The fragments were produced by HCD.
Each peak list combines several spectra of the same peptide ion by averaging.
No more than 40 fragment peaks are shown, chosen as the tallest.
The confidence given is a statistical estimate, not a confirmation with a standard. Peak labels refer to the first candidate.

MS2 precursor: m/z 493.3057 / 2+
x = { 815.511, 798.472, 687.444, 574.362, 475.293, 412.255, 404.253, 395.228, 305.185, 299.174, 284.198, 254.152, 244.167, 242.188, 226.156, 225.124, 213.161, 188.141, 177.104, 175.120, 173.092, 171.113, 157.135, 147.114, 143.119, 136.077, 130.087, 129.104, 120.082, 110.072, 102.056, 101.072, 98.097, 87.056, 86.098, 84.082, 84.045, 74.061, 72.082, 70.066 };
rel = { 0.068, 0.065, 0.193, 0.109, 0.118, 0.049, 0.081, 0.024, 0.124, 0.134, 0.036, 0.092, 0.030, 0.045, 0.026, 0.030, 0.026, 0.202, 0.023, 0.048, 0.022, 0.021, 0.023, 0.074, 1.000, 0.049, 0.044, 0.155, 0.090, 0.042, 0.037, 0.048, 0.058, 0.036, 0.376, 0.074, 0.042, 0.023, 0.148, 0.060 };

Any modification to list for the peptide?
Yes, modified as follows: carbamidomethylation on the N-terminus.

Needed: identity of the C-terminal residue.
K, lysine.

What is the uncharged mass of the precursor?
984.597 Da [(m/z − 1.00728) × 2].

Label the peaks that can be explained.
* 147.114 = y1 +K
* 305.185 = y3 +GT
* 404.253 = y4 +V
* 475.293 = y5 +A
* 574.362 = y6 +V
* 687.444 = y7 +L
* 815.511 = y8 +Q
* 171.113 = b1 +[Carbamidomethyl]-L
* 299.174 = b2 +Q
* 412.255 = b3 +L
* 129.104 = y1-H2O
* 130.087 = y1-NH3
* 798.472 = y8-NH3
* 395.228 = b3-NH3
* 143.119 = a1
* 213.161 = int LV
* 284.198 = int LVA
* 72.082 = imm. V
* 74.061 = imm. T
* 84.045 = imm. Q-NH3
* 84.082 = imm. K-NH3
* 86.098 = imm. L/I
* 101.072 = imm. Q

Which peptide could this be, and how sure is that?
[Carbamidomethyl]-LQLVAVGTK (0.99)

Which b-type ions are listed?
b1, b2 and b3.

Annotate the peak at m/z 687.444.
That peak, m/z 687.444, is y7: the last 7 residues (LVAVGTK), charge 1+.

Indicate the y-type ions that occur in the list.
y1, y3, y4, y5, y6, y7 and y8.